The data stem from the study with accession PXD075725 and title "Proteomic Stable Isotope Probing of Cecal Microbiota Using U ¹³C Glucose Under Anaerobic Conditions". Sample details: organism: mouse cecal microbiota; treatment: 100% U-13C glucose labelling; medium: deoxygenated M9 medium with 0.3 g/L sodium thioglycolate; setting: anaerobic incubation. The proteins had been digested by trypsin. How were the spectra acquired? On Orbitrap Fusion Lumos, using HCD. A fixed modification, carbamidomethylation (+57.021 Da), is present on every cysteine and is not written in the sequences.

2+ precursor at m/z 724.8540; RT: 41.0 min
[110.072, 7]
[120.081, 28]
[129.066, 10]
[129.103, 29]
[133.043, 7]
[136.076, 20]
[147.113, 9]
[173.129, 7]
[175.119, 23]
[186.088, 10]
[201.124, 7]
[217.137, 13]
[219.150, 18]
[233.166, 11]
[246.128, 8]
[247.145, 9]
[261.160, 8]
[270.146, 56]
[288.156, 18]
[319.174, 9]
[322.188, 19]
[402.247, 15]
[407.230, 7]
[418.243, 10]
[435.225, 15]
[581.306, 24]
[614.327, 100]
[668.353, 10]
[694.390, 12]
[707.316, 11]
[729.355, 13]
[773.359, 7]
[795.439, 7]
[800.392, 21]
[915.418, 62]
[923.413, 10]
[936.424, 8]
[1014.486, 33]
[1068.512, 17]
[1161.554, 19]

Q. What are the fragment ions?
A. 614.33 [y5] | 915.42 [y8] | 270.15 [b3-H2O] | 1014.49 [y9] | 120.08 [immonium F] | 175.12 [y1] | 800.39 [y7] | 1161.55 [y10] | 288.16 [b3] | 219.15 [internal-FV-CO] | 435.23 [b4] | 402.25 [y3] | 729.36 [y6] | 233.17 [internal-IF-CO] | 247.15 [internal-FV] | 261.16 [internal-IF] | 407.23 [a4] | 173.13 [internal-SI-CO] | 201.12 [internal-SI]

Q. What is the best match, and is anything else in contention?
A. SSIFVDADPDQVR, probability 99%

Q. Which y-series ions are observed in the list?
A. y1, y3, y5, y6, y7, y8, y9 and y10.

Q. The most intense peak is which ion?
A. The ion observed at m/z 614.327 is y5. It represents the last 5 residues (PDQVR), charge 1+.

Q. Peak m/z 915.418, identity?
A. m/z 915.418, ion y8, the last 8 residues (DADPDQVR), charge 1+.